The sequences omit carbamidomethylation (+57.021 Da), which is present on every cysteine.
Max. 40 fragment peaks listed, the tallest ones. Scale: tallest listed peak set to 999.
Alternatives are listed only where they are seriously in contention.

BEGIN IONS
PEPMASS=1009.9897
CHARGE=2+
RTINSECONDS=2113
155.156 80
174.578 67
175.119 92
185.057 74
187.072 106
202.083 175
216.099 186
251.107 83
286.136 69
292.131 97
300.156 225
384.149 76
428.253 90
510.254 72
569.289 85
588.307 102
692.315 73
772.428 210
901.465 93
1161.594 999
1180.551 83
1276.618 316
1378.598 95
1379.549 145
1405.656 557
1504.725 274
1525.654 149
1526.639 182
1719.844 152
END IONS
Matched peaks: 175.119 (y1 +R); 588.307 (y5); 772.428 (y7 +AI); 901.465 (y8 +E); 1161.594 (y10 +PY); 1276.618 (y11 +D); 1405.656 (y12 +E); 1504.725 (y13 +V); 1719.844 (y15 +SQ); 187.072 (b2 +DA); 300.156 (b3 +L); 216.099 (internal SQ); 428.253 (internal LSQV)
Candidate: DALSQVEDPYEAINEAVR
Reliability: almost certain
PTMs: none
Molecular formula: C86H135N23O33
Calculated monoisotopic mass: 2017.9593 Da
Precursor error: +2.8 ppm
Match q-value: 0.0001
Residues the ladder does not order: D1-A2, S4-Q5, P9-Y10, A12-I13, N14-V17

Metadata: The sample: organism: Plasmodium falciparum; strain: NF54; extract: streptavidin pull-down of biotinylated proteins; method: nanoLC-MS/MS Orbitrap Exploris 480 DDA positive mode. The sample was digested using trypsin. Fragmentation | HCD.